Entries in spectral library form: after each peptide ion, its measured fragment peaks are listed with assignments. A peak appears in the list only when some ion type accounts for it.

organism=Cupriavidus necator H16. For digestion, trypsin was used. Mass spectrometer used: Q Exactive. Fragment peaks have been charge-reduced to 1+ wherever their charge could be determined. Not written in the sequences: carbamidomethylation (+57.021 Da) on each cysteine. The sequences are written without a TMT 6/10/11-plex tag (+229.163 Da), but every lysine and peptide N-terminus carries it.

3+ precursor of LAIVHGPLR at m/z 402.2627
1. 110.072=9999 (imm(H))
2. 112.088=644 (imm(R-NH3))
3. 155.082=774 (internal GP)
4. 158.094=626 (y(1)-NH3)
5. 167.094=403 (internal HG-CO)
6. 175.120=3230 (y(1))
7. 195.089=676 (internal HG)
8. 230.172=4543 (whole tag)
9. 271.178=274 (y(2)-NH3)
10. 315.262=853 (a(1))
11. 343.256=2468 (b(1))
12. 368.231=384 (y(3)-NH3)
13. 385.258=1328 (y(3))
14. 386.298=793 (a(2))
15. 414.294=7157 (b(2))
16. 425.253=787 (y(4)-NH3)
17. 442.280=5078 (y(4))
18. 499.382=936 (a(3))
19. 527.378=6064 (b(3))
20. 562.312=407 (y(5)-NH3)
21. 579.340=4614 (y(5))
22. 626.446=1900 (b(4))
23. 678.408=343 (y(6))
Chance of being right: 0.99

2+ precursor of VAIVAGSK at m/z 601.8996
1. 230.172=9999 (whole tag)
2. 301.246=1594 (a(1))
3. 329.239=2358 (b(1))
4. 372.283=372 (a(2))
5. 376.278=2066 (y(1))
6. 400.278=2769 (b(2))
7. 463.310=276 (y(2))
8. 485.365=446 (a(3))
9. 513.362=1821 (b(3))
10. 520.332=969 (y(3))
11. 591.369=1502 (y(4))
12. 612.430=895 (b(4))
13. 683.467=491 (b(5))
14. 690.438=1182 (y(5))
15. 803.520=540 (y(6))
16. 874.557=1041 (y(7))
Chance of being right: 0.99